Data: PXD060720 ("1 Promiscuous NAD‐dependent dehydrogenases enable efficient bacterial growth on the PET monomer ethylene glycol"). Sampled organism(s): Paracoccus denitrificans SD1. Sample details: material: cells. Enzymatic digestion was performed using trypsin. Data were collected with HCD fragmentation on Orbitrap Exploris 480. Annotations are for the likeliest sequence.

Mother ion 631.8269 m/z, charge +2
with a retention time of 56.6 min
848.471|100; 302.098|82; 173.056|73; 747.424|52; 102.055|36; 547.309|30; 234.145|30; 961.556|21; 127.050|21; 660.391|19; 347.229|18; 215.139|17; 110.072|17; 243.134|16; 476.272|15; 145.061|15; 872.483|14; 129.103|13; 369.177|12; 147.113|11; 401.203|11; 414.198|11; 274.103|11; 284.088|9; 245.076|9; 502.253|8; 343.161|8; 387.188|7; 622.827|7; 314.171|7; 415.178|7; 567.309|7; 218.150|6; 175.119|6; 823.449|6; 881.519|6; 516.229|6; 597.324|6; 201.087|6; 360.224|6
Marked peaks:
147.113: y1+
234.145: y2+
347.229: y3+
476.272: y4+
547.309: y5+
660.391: y6+
747.424: y7+
848.471: y8+
961.556: y9+
173.056: b2+
302.098: b3+
415.178: b4+
516.229: b5+
129.103: y1-H2O+
284.088: b3-H2O+
145.061: a2+
274.103: a3+
387.188: a4+
622.827: p-H2O++
201.087: internal AE
215.139: internal LT
243.134: internal EL
245.076: internal DE
314.171: internal LAE
401.203: internal SLAE
102.055: imm(E)
Candidate: GDELTSLAEISK
Certainty: 99%
Elemental formula: C53H91N13O22 | Calculated mass: 1261.6402 Da | Error: -0.7 ppm | Intensity explained: 82% | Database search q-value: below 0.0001 | Protein match: Transcriptional regulator, BadM/Rrf2 family (Pden_2958, A1B698) | Precursor neutral mass: 1261.639 Da | Residues whose order the peaks leave open: G1-D2